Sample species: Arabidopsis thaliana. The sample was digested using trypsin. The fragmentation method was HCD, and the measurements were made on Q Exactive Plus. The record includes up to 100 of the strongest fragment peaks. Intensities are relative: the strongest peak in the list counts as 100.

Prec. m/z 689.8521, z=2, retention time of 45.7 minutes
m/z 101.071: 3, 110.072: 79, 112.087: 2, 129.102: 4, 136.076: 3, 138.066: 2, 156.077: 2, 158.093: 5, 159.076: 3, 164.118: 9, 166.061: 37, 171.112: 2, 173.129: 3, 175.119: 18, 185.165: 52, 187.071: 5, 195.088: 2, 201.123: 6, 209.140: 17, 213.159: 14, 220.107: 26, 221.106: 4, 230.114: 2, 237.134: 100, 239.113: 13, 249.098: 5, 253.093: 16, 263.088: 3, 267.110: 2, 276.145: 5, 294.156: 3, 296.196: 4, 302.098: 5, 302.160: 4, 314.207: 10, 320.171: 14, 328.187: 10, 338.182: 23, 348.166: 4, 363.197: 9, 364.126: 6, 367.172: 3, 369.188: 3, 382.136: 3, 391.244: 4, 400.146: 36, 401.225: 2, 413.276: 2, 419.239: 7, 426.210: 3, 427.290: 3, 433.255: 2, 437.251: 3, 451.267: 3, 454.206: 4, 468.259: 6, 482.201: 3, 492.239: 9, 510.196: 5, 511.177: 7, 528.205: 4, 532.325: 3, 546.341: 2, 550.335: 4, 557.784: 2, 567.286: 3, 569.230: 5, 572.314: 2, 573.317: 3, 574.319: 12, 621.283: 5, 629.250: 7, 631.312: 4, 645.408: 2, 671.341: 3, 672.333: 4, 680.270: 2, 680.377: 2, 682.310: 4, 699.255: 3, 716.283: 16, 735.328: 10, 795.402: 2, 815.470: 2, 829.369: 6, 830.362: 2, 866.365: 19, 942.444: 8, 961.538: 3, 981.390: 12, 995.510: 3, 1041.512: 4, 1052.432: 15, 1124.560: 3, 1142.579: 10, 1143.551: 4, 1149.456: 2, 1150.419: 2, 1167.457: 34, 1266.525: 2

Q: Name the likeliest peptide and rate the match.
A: VHTVLISTQHDE 0.99

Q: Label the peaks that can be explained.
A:
101.071 → immonium Q
110.072 → immonium H
173.129 → int TV-28
185.165 → int VL-28
201.123 → int TV
209.140 → a2
213.159 → int VL
230.114 → int TQ
237.134 → b2
239.113 → int HT
253.093 → int HD
263.088 → y2
296.196 → int TVL-18
314.207 → int TVL
320.171 → b3-18
338.182 → b3
367.172 → int TQH
382.136 → y3-18
400.146 → y3
413.276 → int VLIS
419.239 → b4-18
427.290 → int TVLI
437.251 → b4
451.267 → int HTVL
454.206 → int STQH
482.201 → int TQHD
510.196 → y4-18
511.177 → y4-17
528.205 → y4
532.325 → b5-18
550.335 → b5
629.250 → y5
631.312 → y11-18^2
645.408 → b6-18
699.255 → y6-17
716.283 → y6
829.369 → y7
942.444 → y8
961.538 → b9-18
1041.512 → y9
1124.560 → y10-18
1142.579 → y10

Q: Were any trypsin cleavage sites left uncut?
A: Count: 0.

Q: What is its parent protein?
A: S-adenosylmethionine synthase 3 (METK3, Q9SJL8), residues 188 to 199; the same sequence is also encoded elsewhere (other genes: 6).

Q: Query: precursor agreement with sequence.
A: That is an error of +0.6 ppm, since the calculated m/z is 689.8517.

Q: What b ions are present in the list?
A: b2, b3, b4 and b5.